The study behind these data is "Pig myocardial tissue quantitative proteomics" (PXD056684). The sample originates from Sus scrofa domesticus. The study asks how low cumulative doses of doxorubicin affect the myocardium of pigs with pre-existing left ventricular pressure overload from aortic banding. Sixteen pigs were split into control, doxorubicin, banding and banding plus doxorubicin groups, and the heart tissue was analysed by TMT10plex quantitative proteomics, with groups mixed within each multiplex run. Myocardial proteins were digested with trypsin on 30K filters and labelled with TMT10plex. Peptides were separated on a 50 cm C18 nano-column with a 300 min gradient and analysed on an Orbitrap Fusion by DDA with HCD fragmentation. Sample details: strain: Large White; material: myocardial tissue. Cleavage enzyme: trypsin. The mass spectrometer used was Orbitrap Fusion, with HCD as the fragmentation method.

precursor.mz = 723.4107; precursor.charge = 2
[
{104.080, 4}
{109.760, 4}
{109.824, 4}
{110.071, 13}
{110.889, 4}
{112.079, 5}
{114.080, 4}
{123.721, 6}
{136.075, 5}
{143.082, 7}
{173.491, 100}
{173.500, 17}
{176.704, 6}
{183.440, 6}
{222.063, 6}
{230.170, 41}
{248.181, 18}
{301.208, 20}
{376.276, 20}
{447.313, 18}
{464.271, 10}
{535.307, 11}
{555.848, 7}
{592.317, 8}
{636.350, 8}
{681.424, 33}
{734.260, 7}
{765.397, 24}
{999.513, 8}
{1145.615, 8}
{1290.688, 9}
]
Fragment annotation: [(376.276, "y1+"), (447.313, "y2+"), (681.424, "y4+"), (1145.615, "y8+"), (301.208, "b1+"), (464.271, "b2+"), (535.307, "b3+"), (636.350, "b4+"), (765.397, "b5+"), (999.513, "b7+"), (110.071, "immonium H"), (136.075, "immonium Y"), (230.170, "cleaved tag")]
Possible identities:
#1 (tmt)-AYATEPHAK(tmt) (0.99)
PTMs: a TMT 6/10/11-plex tag on the N-terminus and a TMT 6/10/11-plex tag on K9; Calculated mass: 1444.8080 Da; Error: -0.8 ppm; Cleavages seen: 7 of 8; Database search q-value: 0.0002; Measured neutral mass: 1444.807 Da; Stretches of unproven order: P6-H7